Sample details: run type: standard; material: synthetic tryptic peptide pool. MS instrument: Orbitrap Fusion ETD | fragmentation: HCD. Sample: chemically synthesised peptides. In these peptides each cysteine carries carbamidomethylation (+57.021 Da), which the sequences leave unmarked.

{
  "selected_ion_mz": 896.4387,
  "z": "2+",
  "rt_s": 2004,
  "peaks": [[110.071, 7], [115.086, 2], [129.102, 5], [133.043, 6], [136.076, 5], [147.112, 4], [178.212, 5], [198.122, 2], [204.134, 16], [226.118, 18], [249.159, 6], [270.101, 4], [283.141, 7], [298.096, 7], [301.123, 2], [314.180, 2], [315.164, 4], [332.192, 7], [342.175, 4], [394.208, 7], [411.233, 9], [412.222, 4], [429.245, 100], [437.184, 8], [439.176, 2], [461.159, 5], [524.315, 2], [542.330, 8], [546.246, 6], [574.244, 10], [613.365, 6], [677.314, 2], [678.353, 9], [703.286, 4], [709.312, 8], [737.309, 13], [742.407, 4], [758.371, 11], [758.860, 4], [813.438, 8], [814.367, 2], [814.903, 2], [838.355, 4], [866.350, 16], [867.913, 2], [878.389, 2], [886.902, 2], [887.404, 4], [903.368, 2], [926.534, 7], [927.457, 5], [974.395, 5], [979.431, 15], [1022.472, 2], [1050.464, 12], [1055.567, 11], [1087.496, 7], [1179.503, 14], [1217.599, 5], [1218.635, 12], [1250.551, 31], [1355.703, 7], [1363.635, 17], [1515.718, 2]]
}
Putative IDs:
1. YLCHYELAEALPQGK [99%]
Modified residues: only the fixed ones
Precursor error: -1.8 ppm
Explained intensity: 88%
Bond coverage: 14 of 14
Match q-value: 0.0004
Measured neutral mass: 1790.863 Da
Peak labels:
147.11	y1
204.13	y2
332.19	y3
429.25	y4
542.33	y5
613.37	y6
742.41	y7
813.44	y8
926.53	y9
1055.57	y10
1218.64	y11
1355.70	y12
678.35	y12²⁺
1515.72	y13
758.37	y13²⁺
814.90	y14²⁺
437.18	b3
574.24	b4
737.31	b5
866.35	b6
979.43	b7
1050.46	b8
1179.50	b9
1250.55	b10
1363.64	b11
129.10	y1-H2O
314.18	y3-H2O
315.16	y3-NH3
411.23	y4-H2O
412.22	y4-NH3
814.37	b14-H2O²⁺
249.16	a2
546.25	a4
709.31	a5
838.36	a6
1022.47	a8
198.12	int. PQ-CO
226.12	int. PQ
270.10	int. CH-CO
283.14	int. PQG
298.10	int. CH
301.12	int. HY
461.16	int. CHY
110.07	imm(H)
133.04	imm(C(cam))
136.08	imm(Y)
758.86	y13²⁺ M+1